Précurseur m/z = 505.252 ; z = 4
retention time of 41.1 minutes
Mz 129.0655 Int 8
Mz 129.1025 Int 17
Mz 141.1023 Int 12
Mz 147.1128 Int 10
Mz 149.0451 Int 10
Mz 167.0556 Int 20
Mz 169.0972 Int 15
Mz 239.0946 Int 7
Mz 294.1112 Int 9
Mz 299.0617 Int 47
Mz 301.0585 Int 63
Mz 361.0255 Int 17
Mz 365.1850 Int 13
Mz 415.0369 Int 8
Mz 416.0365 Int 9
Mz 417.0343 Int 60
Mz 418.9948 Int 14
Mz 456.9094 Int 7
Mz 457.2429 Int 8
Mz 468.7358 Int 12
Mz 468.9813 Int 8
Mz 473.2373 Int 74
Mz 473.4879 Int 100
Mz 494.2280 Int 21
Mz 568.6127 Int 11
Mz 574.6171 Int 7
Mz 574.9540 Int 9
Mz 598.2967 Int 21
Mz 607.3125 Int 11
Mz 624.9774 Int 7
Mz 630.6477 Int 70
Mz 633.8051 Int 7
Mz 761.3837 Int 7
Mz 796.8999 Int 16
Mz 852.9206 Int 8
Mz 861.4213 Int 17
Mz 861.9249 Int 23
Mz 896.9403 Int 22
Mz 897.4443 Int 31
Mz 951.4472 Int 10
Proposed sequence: GAPAEAGKEQKETNIESMK
P(correct): 0.99
Modifications: none; Bonds covered: 10 of 18; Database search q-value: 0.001; Source protein: DNA (cytosine-5)-methyltransferase 3A (DNMT3A, Q9Y6K1); Residues: 144-162; Taxon: Homo sapiens; Order not fixed by the main ion series: G1-A2, G7-K11, E12-N14, S17-M18
Peak identities:
mz,ion
129.0655,b2
129.1025,y1-18
147.1128,y1
365.1850,y3
473.2373,y17^4
473.4879,y17^4 M+1
494.2280,y4
574.6171,y15^3
574.9540,y15^3 M+1
598.2967,y16^3
607.3125,y5
630.6477,y17^3
761.3837,y13^2
796.8999,y14^2
861.4213,y15^2
861.9249,b17-18^2
896.9403,y16^2
897.4443,y16^2 M+1
951.4472,y8

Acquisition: The origin of the sample is Homo sapiens. The protease used was trypsin. What were the spectra measured on? Orbitrap Fusion Lumos.